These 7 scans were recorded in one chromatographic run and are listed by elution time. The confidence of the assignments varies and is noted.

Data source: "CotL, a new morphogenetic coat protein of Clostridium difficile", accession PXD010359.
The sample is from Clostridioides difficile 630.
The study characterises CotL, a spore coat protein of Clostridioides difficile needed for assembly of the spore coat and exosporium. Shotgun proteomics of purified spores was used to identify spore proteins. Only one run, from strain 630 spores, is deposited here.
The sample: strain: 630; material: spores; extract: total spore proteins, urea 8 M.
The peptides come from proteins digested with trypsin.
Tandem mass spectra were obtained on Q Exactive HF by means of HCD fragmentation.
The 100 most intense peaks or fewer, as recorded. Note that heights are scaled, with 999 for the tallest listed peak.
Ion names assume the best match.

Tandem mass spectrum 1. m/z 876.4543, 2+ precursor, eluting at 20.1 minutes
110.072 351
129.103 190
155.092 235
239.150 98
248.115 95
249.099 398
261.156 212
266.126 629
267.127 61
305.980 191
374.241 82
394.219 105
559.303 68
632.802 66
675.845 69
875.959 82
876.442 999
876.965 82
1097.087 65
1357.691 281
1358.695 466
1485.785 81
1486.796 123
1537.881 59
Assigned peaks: 261.156: y2, 374.241: y3, 1357.691: y13, 1485.785: y14, 266.126: b2, 394.219: b3, 632.802: b12^2, 129.103: y1-H2O, 248.115: b2-H2O, 249.099: b2-NH3, 875.959: parent^2, 110.072: imm(H), 267.127: b2 13C, 1358.695: y13 13C, 1486.796: y14 13C
Match: HQKPSAMNQQGGIINK selected as M+1
ID confidence: fairly confident
Also possible: -

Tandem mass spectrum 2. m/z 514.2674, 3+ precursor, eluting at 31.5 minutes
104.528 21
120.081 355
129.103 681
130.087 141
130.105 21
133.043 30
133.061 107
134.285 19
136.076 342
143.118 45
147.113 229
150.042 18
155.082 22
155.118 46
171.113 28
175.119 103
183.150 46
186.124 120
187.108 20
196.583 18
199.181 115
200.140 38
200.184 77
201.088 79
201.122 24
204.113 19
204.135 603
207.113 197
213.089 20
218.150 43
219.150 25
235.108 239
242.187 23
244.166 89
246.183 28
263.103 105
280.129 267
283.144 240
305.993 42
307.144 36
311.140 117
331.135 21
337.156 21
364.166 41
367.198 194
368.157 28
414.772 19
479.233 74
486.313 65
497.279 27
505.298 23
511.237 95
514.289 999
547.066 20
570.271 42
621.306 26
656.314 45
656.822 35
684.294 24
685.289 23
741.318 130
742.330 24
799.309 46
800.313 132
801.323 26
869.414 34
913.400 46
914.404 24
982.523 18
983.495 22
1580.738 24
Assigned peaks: 147.113: y1, 307.144: y2, 364.166: y3, 511.237: y4, 741.318: y6, 869.414: y7, 982.523: y8, 656.314: y11^2, 129.103: y1-H2O, 130.087: y1-NH3, 120.081: imm(F), 133.043: imm(C(cam)), 130.105: y1-H2O 13C, 656.822: y11^2 13C
Match: KVAEEIKTEFGC(+57.02)K selected as M+2
ID confidence: confident
Also possible: -

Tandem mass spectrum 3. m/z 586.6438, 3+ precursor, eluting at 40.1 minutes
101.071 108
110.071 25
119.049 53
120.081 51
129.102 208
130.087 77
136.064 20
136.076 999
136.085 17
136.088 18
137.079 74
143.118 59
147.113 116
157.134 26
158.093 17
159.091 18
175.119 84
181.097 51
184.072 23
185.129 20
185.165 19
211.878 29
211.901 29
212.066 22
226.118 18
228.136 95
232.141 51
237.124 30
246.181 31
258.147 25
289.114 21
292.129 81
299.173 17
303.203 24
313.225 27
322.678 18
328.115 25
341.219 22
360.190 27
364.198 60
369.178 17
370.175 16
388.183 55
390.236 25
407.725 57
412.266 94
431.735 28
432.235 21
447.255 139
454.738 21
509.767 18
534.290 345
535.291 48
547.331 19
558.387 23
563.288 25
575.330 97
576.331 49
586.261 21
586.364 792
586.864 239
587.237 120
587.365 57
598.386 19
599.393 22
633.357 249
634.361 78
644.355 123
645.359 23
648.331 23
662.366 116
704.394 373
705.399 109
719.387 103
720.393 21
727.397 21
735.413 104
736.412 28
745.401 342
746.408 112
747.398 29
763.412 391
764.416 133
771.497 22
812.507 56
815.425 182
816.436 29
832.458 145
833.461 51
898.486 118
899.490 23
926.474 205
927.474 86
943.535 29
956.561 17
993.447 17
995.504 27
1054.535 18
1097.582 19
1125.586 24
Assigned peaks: 147.113: y1, 246.181: y2, 303.203: y3, 390.236: y4, 447.255: y5, 534.290: y6, 633.357: y7, 704.394: y8, 832.458: y9, 995.504: y10, 412.266: b3, 575.330: b4, 662.366: b5, 763.412: b6, 926.474: b7, 1054.535: b8, 1125.586: b9, 563.288: b9^2, 129.102: y1-H2O, 130.087: y1-NH3, 815.425: y9-NH3, 407.725: y9-H2O^2, 644.355: b5-H2O, 322.678: b5-H2O^2, 745.401: b6-H2O, 454.738: b7-H2O^2, 735.413: a6, 1097.582: a9, 258.147: int(AVS), 289.114: int(SGSG), 292.129: int(YQ), 299.173: int(QAV), 101.071: imm(Q), 136.076: imm(Y), 137.079: imm(Y) 13C, 535.291: y6 13C, 576.331: b4 13C, 634.361: y7 13C, 645.359: b5-H2O 13C, 705.399: y8 13C, 736.412: a6 13C, 746.408: b6-H2O 13C, 764.416: b6 13C, 816.436: y9-NH3 13C, 833.461: y9 13C, 927.474: b7 13C
Match: (+57.02)-RVVYSTYQAVSGSGVK
ID confidence: leaning
Also possible: -

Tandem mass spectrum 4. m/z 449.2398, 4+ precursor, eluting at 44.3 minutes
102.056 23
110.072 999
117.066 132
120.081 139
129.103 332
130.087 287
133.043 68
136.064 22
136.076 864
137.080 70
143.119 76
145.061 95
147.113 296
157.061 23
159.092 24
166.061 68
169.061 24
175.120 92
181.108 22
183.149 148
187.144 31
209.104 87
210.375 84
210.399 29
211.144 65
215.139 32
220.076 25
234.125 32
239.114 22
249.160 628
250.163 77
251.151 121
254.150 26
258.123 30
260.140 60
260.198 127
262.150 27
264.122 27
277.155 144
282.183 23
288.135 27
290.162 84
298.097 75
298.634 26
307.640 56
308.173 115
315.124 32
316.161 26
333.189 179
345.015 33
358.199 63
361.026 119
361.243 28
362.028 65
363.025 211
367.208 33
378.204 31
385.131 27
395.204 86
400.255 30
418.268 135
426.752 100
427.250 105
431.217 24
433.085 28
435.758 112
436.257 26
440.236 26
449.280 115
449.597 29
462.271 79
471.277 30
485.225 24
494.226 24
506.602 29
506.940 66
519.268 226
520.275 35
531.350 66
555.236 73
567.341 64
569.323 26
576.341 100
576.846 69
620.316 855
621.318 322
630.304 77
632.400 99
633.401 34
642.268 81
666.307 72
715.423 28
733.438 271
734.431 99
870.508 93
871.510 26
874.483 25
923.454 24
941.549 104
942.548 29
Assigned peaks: 147.113: y1, 260.198: y2, 361.243: y3, 418.268: y4, 531.350: y5, 632.400: y6, 733.438: y7, 870.508: y8, 435.758: y8^2, 941.549: y9, 471.277: y9^2, 576.341: y11^2, 145.061: b2, 395.204: b4, 555.236: b5, 642.268: b6, 923.454: b9, 129.103: y1-H2O, 130.087: y1-NH3, 400.255: y4-H2O, 426.752: y8-H2O^2, 427.250: y8-NH3^2, 462.271: y9-H2O^2, 567.341: y11-H2O^2, 117.066: a2, 367.208: a4, 282.183: int(PLA), 308.173: int(GIH), 385.131: int(HC(+57.02)S), 110.072: imm(H), 133.043: imm(C(cam)), 436.257: y8^2 13C, 576.846: y11^2 13C, 633.401: y6 13C, 871.510: y8 13C, 942.548: y9 13C
Match: SGIHC(+57.02)SPLAHTTLGTLK selected as M+1
ID confidence: confident
Also possible: -

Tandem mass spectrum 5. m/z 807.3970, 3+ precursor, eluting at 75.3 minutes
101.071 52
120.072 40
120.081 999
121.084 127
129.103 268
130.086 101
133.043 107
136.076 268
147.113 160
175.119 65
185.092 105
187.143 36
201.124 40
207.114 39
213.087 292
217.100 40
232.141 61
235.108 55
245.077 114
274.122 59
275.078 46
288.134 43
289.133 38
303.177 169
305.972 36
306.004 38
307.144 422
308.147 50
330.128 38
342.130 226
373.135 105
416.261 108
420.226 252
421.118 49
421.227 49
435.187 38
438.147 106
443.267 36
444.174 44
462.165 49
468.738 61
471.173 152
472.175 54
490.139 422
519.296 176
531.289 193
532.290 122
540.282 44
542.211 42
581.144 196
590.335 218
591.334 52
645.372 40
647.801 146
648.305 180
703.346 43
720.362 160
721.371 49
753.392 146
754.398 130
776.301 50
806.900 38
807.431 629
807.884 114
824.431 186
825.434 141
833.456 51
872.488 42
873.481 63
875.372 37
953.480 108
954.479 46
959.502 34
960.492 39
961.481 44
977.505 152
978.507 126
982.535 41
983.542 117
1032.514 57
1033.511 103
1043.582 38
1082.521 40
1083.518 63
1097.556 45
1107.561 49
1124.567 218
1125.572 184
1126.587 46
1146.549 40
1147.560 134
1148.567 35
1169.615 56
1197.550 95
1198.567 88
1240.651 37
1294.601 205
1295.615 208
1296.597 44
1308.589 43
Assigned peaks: 147.113: y1, 307.144: y2, 420.226: y3, 519.296: y4, 590.335: y5, 753.392: y6, 824.431: y7, 953.480: y8, 1082.521: y9, 1197.550: y10, 1294.601: y11, 647.801: y11^2, 443.267: b4, 720.362: b6, 833.456: b7, 977.505: b9, 1124.567: b10, 129.103: y1-H2O, 130.086: y1-NH3, 289.133: y2-H2O, 468.738: y8-NH3^2, 540.282: b5-NH3, 703.346: b6-NH3, 959.502: b9-H2O, 960.492: b9-NH3, 1107.561: b10-NH3, 185.092: int(PD-CO), 201.124: int(IS), 207.114: int(AY-CO), 213.087: int(PD), 235.108: int(AY), 245.077: int(DE), 274.122: int(IC(+57.02)), 330.128: int(EEA), 342.130: int(PDE), 435.187: int(EAYA), 471.173: int(PDEE), 542.211: int(PDEEA), 120.081: imm(F), 133.043: imm(C(cam)), 136.076: imm(Y), 121.084: imm(F) 13C, 308.147: y2 13C, 421.227: y3 13C, 472.175: int(PDEE) 13C, 591.334: y5 13C, 648.305: y11^2 13C, 721.371: b6 13C, 754.398: y6 13C, 825.434: y7 13C, 954.479: y8 13C, 978.507: b9 13C, 1083.518: y9 13C, 1125.572: b10 13C, 1295.615: y11 13C
Match: KTNVNYISGFPDEEAYAVIC(+57.02)K selected as M+2
ID confidence: confident
Also possible: -

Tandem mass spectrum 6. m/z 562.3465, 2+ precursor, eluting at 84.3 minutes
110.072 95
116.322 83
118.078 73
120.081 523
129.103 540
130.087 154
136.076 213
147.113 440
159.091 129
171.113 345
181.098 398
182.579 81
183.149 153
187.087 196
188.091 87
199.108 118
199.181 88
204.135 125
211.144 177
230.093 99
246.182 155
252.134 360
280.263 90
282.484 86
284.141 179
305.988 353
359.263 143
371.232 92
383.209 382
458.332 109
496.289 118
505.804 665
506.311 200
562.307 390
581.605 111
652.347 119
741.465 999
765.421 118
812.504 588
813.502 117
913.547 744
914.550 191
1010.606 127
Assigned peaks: 147.113: y1, 246.182: y2, 359.263: y3, 458.332: y4, 741.465: y6, 371.232: y6^2, 812.504: y7, 913.547: y8, 1010.606: y9, 505.804: y9^2, 211.144: b2, 765.421: b7, 129.103: y1-H2O, 130.087: y1-NH3, 183.149: a2, 171.113: int(PT-CO), 181.098: int(PT-H2O), 199.108: int(PT), 284.141: int(PW), 383.209: int(PWV), 496.289: int(PWVL), 652.347: int(PTAPWV), 159.091: imm(W), 506.311: y9^2 13C, 813.502: y7 13C, 914.550: y8 13C
Match: LPTAPWVLVK
ID confidence: confident
Also possible: -

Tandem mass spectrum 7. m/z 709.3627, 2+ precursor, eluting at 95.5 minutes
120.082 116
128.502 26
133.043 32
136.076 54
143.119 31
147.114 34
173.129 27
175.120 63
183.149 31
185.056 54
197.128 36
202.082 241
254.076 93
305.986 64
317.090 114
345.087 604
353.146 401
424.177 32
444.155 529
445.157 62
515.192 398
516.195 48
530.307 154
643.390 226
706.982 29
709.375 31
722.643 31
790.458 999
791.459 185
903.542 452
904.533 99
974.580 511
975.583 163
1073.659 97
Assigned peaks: 175.120: y1, 530.307: y4, 643.390: y5, 790.458: y6, 903.542: y7, 974.580: y8, 185.056: b2, 345.087: b3, 444.155: b4, 515.192: b5, 317.090: a3, 120.082: imm(F), 133.043: imm(C(cam)), 445.157: b4 13C, 516.195: b5 13C, 791.459: y6 13C, 975.583: y8 13C
Match: SN(-17.03)C(+57.02)VAIFINQLR
ID confidence: leaning
Also possible: -